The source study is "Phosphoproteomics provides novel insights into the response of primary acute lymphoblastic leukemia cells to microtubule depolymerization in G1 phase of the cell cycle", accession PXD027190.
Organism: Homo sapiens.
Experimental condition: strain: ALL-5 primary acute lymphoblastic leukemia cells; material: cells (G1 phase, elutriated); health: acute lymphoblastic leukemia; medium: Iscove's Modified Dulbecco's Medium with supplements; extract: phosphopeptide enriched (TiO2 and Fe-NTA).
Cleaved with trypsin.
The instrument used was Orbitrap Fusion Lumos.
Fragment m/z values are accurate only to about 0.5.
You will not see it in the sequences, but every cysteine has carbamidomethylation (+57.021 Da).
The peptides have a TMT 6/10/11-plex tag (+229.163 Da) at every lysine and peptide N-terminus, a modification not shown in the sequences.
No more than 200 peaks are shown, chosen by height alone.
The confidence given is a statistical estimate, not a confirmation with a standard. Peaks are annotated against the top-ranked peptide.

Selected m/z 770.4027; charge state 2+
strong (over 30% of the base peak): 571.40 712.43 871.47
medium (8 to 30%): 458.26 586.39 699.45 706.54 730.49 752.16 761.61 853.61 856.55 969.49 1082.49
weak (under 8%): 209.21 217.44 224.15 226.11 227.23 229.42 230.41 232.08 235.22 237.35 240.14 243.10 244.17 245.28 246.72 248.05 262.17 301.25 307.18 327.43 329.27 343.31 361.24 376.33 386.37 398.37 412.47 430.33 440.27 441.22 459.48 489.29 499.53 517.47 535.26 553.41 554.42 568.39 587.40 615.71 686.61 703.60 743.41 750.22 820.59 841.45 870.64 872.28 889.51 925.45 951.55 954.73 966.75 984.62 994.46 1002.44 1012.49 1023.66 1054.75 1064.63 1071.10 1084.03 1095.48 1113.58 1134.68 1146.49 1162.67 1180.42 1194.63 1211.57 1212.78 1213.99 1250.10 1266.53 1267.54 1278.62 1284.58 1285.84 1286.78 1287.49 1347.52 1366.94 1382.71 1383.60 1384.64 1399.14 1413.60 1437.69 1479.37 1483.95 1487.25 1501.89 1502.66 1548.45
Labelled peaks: 458.26: y4+ | 571.40: y5+ | 686.61: y6+ | 743.41: y7+ | 856.55: y8+ | 329.27: b1+ | 430.33: b2+ | 517.47: b3+ | 969.49: b7+ | 1082.49: b8+ | 441.22: y4-NH3+ | 553.41: y5-H2O+ | 925.45: y9-H3PO4+ | 1113.58: y11-H3PO4+ | 586.39: b4-H3PO4+ | 699.45: b5-H3PO4+ | 871.47: b7-H3PO4+ | 984.62: b8-H3PO4+ | 761.61: precursor-H2O++ | 554.42: y5-H2O+ isotope | 587.40: b4-H3PO4+ isotope | 872.28: b7-H3PO4+ isotope
Rank 1: VTSS[Phospho]LGDIPVSR (fairly confident)
PTMs: phosphorylation on S4
Elemental formula: C60[13C]4H112N16[15N]O24P
Monoisotopic mass: 1538.7908 Da
Precursor error: +0.0 ppm
Backbone bonds with an ion: 8 of 11
Species: Homo sapiens
Precursor neutral mass: 1538.791 Da